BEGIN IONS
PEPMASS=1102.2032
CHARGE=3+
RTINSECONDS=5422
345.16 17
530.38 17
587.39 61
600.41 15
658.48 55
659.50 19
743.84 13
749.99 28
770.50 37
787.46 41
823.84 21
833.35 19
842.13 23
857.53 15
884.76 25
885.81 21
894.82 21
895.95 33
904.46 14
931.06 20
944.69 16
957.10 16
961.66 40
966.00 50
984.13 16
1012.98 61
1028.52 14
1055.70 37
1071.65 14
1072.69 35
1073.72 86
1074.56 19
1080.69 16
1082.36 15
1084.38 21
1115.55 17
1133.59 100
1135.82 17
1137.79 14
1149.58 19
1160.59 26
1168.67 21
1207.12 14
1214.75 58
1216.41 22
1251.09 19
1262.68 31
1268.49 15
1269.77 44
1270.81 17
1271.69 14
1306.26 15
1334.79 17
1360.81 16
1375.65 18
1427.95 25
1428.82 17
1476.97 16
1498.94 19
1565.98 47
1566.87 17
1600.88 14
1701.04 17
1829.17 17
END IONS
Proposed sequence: [TMT6plex]-GPSEGISSEPVSAATTQTLEGDSSEAGGQGIR, almost certain, 99%
Formula: C132[13C]4H223N38[15N]O56 | Error: -0.8 ppm | Matched intensity: 57% | Protein match: G-protein coupled receptor 84 (Gpr84, Q8CIM5) | Location: 249-280 | Species: Mus musculus | Observed mass: 3303.588 Da
Labelled peaks:
  530.38 y_5
  587.39 y_6
  658.48 y_7
  787.46 y_8
  961.66 y_10
  1133.59 y_12
  1262.68 y_13
  1375.65 y_14
  1268.49 y_26++
  600.41 b_4
  770.50 b_6
  857.53 b_7
  944.69 b_8
  1073.72 b_9
  1269.77 b_11
  1427.95 b_13
  1498.94 b_14
  749.99 b_14++
  1701.04 b_16
  1216.41 b_23++
  1565.98 b_31++
  1055.70 b_9-H2O
  842.13 b_16-H2O++
  1012.98 b_19-H2O++
  1115.55 y_12-H2O or b_21++
  659.50 y_7 isotope
  1074.56 b_9 isotope
  1270.81 b_11 isotope
  1428.82 b_13 isotope

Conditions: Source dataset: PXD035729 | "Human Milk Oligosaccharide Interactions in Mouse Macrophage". Taxonomy: Mus musculus. Sample conditions: strain: RAW 264.7; material: macrophage cells; extract: streptavidin enrichment of probe-crosslinked proteins. Digestion: trypsin. Precursor fragmentation: CID. The fragment scans are low resolution (about ±0.5 m/z).